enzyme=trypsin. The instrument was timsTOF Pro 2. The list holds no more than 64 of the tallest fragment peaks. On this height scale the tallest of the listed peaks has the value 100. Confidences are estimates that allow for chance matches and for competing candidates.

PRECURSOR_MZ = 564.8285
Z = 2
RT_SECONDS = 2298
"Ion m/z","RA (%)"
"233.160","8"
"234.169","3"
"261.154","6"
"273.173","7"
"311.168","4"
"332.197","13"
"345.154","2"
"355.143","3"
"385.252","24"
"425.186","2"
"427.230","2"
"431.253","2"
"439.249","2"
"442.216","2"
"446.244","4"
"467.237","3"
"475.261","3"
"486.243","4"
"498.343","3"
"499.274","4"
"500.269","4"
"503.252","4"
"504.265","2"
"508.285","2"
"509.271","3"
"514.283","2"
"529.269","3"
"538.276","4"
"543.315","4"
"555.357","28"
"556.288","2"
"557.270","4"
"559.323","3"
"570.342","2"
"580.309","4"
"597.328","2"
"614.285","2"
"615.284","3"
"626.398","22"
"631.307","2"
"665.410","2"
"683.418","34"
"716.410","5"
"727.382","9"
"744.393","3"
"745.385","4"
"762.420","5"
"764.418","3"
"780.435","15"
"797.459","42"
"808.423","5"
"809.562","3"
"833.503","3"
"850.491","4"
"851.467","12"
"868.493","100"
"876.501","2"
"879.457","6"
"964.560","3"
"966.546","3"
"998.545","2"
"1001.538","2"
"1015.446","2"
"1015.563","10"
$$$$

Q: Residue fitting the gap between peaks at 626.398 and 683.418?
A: Peak-to-peak difference 57.020; matches glycine (G), residue mass 57.021.

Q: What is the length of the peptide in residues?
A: Length: 11 residues.

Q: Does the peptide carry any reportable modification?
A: No modifications to list.

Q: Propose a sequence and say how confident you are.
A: LFANGAGLIPR, probability 99%

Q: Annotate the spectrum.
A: 233.160 [a2] | 332.197 [b3] | 385.252 [y3] | 446.244 [b4] | 475.261 [a5] | 486.243 [b5-17] | 498.343 [y4] | 503.252 [b5] | 508.285 [y10^2] | 555.357 [y5] | 556.288 [b6-18] | 557.270 [b6-17] | 614.285 [b7-17] | 626.398 [y6] | 683.418 [y7] | 716.410 [a8] | 727.382 [b8-17] | 744.393 [b8] | 780.435 [y8-17] | 797.459 [y8] | 851.467 [y9-17] | 868.493 [y9] | 998.545 [y10-17] | 1015.563 [y10]

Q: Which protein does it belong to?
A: Portal protein (11, Q9B0B0), residues 417 to 427.